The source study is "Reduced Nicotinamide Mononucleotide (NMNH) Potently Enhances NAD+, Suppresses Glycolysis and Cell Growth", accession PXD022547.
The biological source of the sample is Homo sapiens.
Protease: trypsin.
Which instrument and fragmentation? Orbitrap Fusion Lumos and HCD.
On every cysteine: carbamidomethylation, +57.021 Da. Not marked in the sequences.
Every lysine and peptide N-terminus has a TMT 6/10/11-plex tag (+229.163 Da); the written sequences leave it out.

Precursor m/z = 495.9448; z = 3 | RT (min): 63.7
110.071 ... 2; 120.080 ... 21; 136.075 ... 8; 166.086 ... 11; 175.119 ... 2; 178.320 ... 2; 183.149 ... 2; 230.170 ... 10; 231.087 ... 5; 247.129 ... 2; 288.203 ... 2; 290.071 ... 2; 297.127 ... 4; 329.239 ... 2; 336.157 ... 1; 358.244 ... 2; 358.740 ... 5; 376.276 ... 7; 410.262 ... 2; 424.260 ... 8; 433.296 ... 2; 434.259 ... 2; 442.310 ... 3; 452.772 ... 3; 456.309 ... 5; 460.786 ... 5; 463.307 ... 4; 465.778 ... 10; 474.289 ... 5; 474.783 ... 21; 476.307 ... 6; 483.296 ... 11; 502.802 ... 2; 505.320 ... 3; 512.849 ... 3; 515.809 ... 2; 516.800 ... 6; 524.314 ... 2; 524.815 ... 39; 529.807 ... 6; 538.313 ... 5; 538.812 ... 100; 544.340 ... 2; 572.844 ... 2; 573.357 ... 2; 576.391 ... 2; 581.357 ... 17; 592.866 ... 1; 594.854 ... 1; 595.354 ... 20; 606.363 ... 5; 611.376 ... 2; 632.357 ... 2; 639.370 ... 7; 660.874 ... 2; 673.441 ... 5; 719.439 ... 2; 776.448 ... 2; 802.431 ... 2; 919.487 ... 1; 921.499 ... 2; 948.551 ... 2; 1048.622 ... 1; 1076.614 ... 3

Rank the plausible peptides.
EKMTQIMF
Posterior probability: 0.98

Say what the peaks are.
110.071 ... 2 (?); 120.080 ... 21 (Imm-F); 136.075 ... 8 (?); 166.086 ... 11 (y1); 175.119 ... 2 (?); 178.320 ... 2 (?); 183.149 ... 2 (?); 230.170 ... 10 (intact tag); 231.087 ... 5 (?); 247.129 ... 2 (?); 288.203 ... 2 (?); 290.071 ... 2 (?); 297.127 ... 4 (y2); 329.239 ... 2 (?); 336.157 ... 1 (?); 358.244 ... 2 (?); 358.740 ... 5 (b2++); 376.276 ... 7 (?); 410.262 ... 2 (?); 424.260 ... 8 (b3++); 433.296 ... 2 (?); 434.259 ... 2 (?); 442.310 ... 3 (?); 452.772 ... 3 (?); 456.309 ... 5 (?); 460.786 ... 5 (?); 463.307 ... 4 (?); 465.778 ... 10 (b4-H2O++); 474.289 ... 5 (?); 474.783 ... 21 (b4++); 476.307 ... 6 (?); 483.296 ... 11 (?); 502.802 ... 2 (?); 505.320 ... 3 (?); 512.849 ... 3 (?); 515.809 ... 2 (?); 516.800 ... 6 (?); 524.314 ... 2 (?); 524.815 ... 39 (?); 529.807 ... 6 (b5-H2O++); 538.313 ... 5 (?); 538.812 ... 100 (b5++); 544.340 ... 2 (?); 572.844 ... 2 (?); 573.357 ... 2 (?); 576.391 ... 2 (?); 581.357 ... 17 (?); 592.866 ... 1 (?); 594.854 ... 1 (?); 595.354 ... 20 (b6++); 606.363 ... 5 (?); 611.376 ... 2 (?); 632.357 ... 2 (?); 639.370 ... 7 (?); 660.874 ... 2 (b7++); 673.441 ... 5 (?); 719.439 ... 2 (?); 776.448 ... 2 (?); 802.431 ... 2 (?); 919.487 ... 1 (?); 921.499 ... 2 (?); 948.551 ... 2 (b4); 1048.622 ... 1 (a5); 1076.614 ... 3 (b5)

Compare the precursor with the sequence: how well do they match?
The calculated m/z equals 495.9452; accordingly, the error equals -0.8 ppm.